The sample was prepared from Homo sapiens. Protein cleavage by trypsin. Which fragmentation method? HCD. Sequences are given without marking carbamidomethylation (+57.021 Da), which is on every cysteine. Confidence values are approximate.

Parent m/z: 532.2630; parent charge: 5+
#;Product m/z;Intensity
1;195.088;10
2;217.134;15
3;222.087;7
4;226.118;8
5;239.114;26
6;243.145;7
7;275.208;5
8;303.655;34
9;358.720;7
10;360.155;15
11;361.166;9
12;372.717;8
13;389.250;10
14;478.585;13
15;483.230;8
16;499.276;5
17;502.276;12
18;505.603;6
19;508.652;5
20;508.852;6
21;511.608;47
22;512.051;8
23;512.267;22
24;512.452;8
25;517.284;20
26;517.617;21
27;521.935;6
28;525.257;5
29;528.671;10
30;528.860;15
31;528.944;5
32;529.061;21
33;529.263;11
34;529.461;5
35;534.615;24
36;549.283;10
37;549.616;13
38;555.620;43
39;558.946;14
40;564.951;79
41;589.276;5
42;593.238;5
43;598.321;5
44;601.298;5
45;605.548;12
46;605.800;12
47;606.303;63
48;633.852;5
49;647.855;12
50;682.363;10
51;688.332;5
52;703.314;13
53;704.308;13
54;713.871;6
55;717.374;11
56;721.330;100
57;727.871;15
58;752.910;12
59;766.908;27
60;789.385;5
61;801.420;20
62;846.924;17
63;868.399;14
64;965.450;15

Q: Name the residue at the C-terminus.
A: Lysine (K).

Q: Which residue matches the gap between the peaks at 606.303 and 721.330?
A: Delta = 115.027; match: aspartate (D) (residue mass 115.027).

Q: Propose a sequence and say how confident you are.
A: {"THVRIHTGDRPYVCPFDGCNKK": "high"}

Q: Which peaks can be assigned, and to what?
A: 721.330 y6; 564.951 b14+++; 606.303 y5; 511.608 b13+++; 303.655 y5++; 766.908 b13++; 239.114 b2; 529.061 prec-NH3^5 isotope; 846.924 b14++; 528.860 prec-NH3^5; 965.450 y8; 360.155 int(PFD); 868.399 y7; 478.585 b12+++; 703.314 y6-H2O; 704.308 y6-NH3; 717.374 b12++; 529.263 prec-NH3^5 2nd isotope; 389.250 y3; 549.283 y4; 361.166 y6++; 372.717 b6++; 512.051 y21^5; 483.230 y8++; 243.145 int(NK); 589.276 y5-NH3; 529.461 prec-NH3^5 3rd isotope; 275.208 y2